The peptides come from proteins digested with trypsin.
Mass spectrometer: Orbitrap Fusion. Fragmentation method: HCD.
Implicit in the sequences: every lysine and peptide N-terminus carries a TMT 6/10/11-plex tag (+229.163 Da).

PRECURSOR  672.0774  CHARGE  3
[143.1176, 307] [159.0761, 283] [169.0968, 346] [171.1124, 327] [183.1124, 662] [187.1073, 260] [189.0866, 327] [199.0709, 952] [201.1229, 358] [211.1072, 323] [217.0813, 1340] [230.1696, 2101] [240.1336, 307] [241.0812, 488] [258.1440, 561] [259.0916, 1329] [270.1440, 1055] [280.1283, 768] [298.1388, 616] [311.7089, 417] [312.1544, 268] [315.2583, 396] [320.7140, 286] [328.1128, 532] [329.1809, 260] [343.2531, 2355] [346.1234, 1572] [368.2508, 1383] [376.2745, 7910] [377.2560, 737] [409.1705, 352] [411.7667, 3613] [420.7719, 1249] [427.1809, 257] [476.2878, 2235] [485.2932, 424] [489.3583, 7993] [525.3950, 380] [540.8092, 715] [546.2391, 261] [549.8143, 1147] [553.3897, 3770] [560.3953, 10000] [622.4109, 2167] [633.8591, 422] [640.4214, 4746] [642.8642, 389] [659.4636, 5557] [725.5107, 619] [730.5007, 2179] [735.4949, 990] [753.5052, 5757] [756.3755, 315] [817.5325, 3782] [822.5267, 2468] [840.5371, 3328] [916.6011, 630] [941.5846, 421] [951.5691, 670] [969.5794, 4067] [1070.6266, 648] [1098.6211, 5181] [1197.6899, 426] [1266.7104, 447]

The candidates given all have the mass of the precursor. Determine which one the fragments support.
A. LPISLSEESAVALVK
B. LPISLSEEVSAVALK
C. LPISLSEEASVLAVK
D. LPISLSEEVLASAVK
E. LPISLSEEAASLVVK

B, sequence LPISLSEEVSAVALK. The number of matched b and y ions is 10 for A, 15 for B, 10 for C, 11 for D and 9 for E.

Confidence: very strong
Peaks accounted for:
143.1176	AV-CO internal
159.0761	SA internal
169.0968	VS-H2O internal
171.1124	AV internal
183.1124	IS-H2O internal
187.1073	VS internal
189.0866	SE-CO internal
199.0709	SE-H2O internal
201.1229	IS internal
217.0813	SE internal
230.1696	cleaved tag
240.1336	VSA-H2O internal
241.0812	EE-H2O internal
258.1440	VSA internal
259.0916	EE internal
315.2583	a(1)
328.1128	SEE-H2O internal
329.1809	SAVA internal
343.2531	b(1)
346.1234	SEE internal
376.2745	y(1)
489.3583	y(2)
525.3950	a(3)
553.3897	b(3)
560.3953	y(3)
622.4109	b(4)-H2O
640.4214	b(4)
659.4636	y(4)
725.5107	a(5)
730.5007	y(5)
735.4949	b(5)-H2O
753.5052	b(5)
817.5325	y(6)
822.5267	b(6)-H2O
840.5371	b(6)
916.6011	y(7)
941.5846	a(7)
951.5691	b(7)-H2O
969.5794	b(7)
1070.6266	a(8)
1098.6211	b(8)
1197.6899	b(9)
1266.7104	b(10)-H2O